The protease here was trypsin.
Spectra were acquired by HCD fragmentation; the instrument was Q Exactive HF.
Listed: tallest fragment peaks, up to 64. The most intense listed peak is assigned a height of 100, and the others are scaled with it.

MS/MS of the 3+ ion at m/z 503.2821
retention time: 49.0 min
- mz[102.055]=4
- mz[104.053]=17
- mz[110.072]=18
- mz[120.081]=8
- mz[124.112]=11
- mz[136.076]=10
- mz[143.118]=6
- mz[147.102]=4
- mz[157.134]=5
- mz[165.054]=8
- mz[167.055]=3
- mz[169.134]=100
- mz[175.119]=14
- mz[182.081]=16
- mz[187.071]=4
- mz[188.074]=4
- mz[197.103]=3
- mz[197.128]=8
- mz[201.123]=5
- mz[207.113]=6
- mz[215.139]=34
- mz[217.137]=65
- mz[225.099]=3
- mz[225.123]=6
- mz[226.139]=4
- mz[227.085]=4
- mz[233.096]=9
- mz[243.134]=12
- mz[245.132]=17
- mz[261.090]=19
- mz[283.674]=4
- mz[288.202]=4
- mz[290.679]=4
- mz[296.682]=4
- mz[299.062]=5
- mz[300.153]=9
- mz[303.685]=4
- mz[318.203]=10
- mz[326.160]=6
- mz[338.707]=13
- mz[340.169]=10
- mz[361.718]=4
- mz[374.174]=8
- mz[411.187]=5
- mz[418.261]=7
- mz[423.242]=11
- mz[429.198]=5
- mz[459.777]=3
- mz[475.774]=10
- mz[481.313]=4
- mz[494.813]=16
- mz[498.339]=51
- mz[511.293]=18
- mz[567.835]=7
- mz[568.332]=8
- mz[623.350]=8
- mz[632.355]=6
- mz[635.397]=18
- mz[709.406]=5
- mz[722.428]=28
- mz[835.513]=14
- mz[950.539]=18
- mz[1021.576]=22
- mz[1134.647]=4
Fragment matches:
y1 175.119
y2 288.202
y4 498.339
y5 635.397
y5^2 318.203
y6 722.428
y6^2 361.718
y7 835.513
y7^2 418.261
y8 950.539
y8^2 475.774
y9 1021.576
y9^2 511.293
y10^2 567.835
y11^2 632.355
b2 245.132
b3 374.174
y4-17 481.313
y11-18^2 623.350
a2 217.137
internal-AD 187.071
internal-SH-28 197.103
internal-LS 201.123
internal-EL-28 215.139
internal-SH 225.099
internal-EL-18 225.123
internal-ME-28 233.096
internal-EL 243.134
internal-ME 261.090
internal-LAD 300.153
internal-ELAD 429.198
imm E 102.055
imm M 104.053
imm H 110.072
y10^2+i 568.332
Interpretation: LMELADLSHPLLR (confidence 0.99)
PTMs: none; Theoretical neutral mass: 1506.8228 Da; Mass error: +1.1 ppm; Explained intensity: 63%; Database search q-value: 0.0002; Order taken from the database: L1-M2, P10-L11